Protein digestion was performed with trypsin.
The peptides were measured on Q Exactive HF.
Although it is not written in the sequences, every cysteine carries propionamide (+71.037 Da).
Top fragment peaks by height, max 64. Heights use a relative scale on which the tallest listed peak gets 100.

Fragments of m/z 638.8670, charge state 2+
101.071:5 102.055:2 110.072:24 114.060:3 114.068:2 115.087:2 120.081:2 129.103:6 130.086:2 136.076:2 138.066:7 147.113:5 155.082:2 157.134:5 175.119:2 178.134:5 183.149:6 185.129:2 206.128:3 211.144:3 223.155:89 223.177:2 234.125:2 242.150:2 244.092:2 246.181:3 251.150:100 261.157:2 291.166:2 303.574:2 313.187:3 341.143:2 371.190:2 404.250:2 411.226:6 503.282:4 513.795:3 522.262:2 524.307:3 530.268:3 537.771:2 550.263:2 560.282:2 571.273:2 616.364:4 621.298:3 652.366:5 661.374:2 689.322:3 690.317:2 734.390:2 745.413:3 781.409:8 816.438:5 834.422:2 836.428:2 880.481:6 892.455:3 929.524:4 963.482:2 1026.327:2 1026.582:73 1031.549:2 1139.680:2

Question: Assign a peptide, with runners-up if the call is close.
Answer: HLPLAELQEVK
Assignment confidence: very strong, 99%

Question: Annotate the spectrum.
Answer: 147.113 is y1, 246.181 is y2, 503.282 is y4, 616.364 is y5, 745.413 is y6, 816.438 is y7, 929.524 is y8, 1026.582 is y9, 513.795 is y9++, 1139.680 is y10, 251.150 is b2, 661.374 is b6, 1031.549 is b9, 129.103 is y1-H2O, 130.086 is y1-NH3, 223.155 is a2, 157.134 is internal LA-CO, 183.149 is internal LP-CO, 185.129 is internal LA, 211.144 is internal LP, 242.150 is internal LQ, 371.190 is internal ELQ, 411.226 is internal PLAE, 524.307 is internal PLAEL, 652.366 is internal PLAELQ, 101.071 is immonium Q, 102.055 is immonium E, 110.072 is immonium H

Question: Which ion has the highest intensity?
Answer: You are looking at b2 at m/z 251.150, which corresponds to the first 2 residues (HL), charge 1+.

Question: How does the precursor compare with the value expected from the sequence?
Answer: By calculation the m/z is 638.8666, which means an error of +0.6 ppm.